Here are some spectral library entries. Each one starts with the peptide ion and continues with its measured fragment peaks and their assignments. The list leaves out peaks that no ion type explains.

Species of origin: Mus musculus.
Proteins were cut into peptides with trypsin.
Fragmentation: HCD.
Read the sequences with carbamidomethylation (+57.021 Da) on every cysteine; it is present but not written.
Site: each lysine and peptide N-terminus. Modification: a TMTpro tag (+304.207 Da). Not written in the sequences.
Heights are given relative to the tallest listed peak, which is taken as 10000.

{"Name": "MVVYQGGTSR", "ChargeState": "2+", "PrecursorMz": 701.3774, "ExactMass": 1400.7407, "peak_list": {"136.076": [3078, "Y immonium"], "158.093": [1817, "y1-NH3"], "175.119": [5740, "y1"], "245.124": [1742, "y2-NH3"], "262.151": [1324, "y2"], "305.215": [5412, "cleaved tag"], "408.260": [3222, "a1"], "436.255": [10000, "b1"], "460.215": [1504, "y5-NH3"], "477.242": [2996, "y5"], "535.324": [7132, "b2"], "605.300": [1537, "y6"], "634.393": [8819, "b3"], "692.374": [3417, "parent-H2O++"], "692.867": [1488, "parent-NH3++"], "751.337": [1732, "y7-NH3"], "768.365": [3721, "y7"], "797.456": [4734, "b4"], "867.432": [5131, "y8"], "897.521": [1103, "a5"], "925.515": [3005, "b5"], "966.500": [6859, "y9"]}}
Confidence: almost certain

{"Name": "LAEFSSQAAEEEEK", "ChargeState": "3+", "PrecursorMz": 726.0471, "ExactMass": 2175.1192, "peak_list": {"120.081": [3877, "F immonium"], "175.071": [566, "internal SS"], "200.103": [550, "internal QA"], "216.098": [2157, "internal SQ"], "241.082": [1594, "internal EE-H2O"], "259.093": [1457, "internal EE"], "281.680": [600, "y2-H2O++"], "303.130": [572, "internal SSQ"], "305.215": [1671, "cleaved tag"], "418.299": [2445, "b1"], "451.320": [7754, "y1"], "489.336": [2410, "b2"], "562.353": [976, "y2-H2O"], "580.363": [5358, "y2"], "618.379": [10000, "b3"], "691.396": [983, "y3-H2O"], "709.406": [4333, "y3"], "737.454": [605, "a4"], "765.448": [6697, "b4"], "820.439": [1077, "y4-H2O"], "834.470": [1916, "b5-H2O"], "838.449": [3544, "y4"], "852.479": [4574, "b5"], "921.501": [2057, "b6-H2O"], "939.512": [1890, "b6"], "949.480": [715, "y5-H2O"], "967.491": [2417, "y5"], "1038.529": [1774, "y6"], "1049.559": [996, "b7-H2O"], "1067.571": [1532, "b7"], "1109.567": [698, "y7"], "1138.608": [1501, "b8"], "1209.646": [662, "b9"]}}
Confidence: almost certain

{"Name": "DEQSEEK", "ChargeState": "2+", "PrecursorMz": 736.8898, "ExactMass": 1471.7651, "peak_list": {"305.214": [4973, "cleaved tag"], "420.242": [10000, "b1"], "451.320": [8876, "y1"], "521.289": [1415, "a2"], "549.285": [5158, "b2"], "562.352": [723, "y2-H2O"], "580.363": [5631, "y2"], "649.349": [1653, "a3"], "677.344": [7275, "b3"], "709.406": [3995, "y3"], "727.886": [4784, "parent-H2O++"], "728.378": [2023, "parent-NH3++"], "764.375": [4349, "b4"], "778.430": [719, "y4-H2O"], "796.439": [6663, "y4"], "865.426": [1557, "a5"], "875.408": [1492, "b5-H2O"], "893.418": [7475, "b5"], "906.484": [569, "y5-H2O"], "907.470": [1264, "y5-NH3"], "924.497": [3114, "y5"], "994.467": [1765, "a6"], "1022.461": [9253, "b6"], "1035.531": [1335, "y6-H2O"], "1053.540": [6867, "y6"]}}
Confidence: almost certain

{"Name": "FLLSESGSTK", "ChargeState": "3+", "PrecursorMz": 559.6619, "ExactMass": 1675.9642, "peak_list": {"120.081": [951, "F immonium"], "145.061": [418, "internal SG"], "171.076": [1001, "internal ST-H2O"], "189.087": [883, "internal ST"], "199.071": [1736, "internal SE-H2O"], "217.082": [1546, "internal SE"], "267.682": [656, "y2-H2O++"], "305.215": [2166, "cleaved tag"], "311.199": [725, "y3-H2O++"], "424.289": [640, "a1"], "451.321": [9056, "y1"], "452.283": [5837, "b1"], "537.372": [675, "a2"], "552.368": [4774, "y2"], "565.368": [10000, "b2"], "639.401": [2314, "y3"], "678.411": [687, "y4-H2O"], "678.452": [8884, "b3"], "696.422": [3133, "y4"], "747.473": [3485, "b4-H2O"], "765.445": [444, "y5-H2O"], "765.484": [3251, "b4"], "783.453": [1662, "y5"], "876.516": [663, "b5-H2O"], "894.528": [2040, "b5"]}}
Confidence: almost certain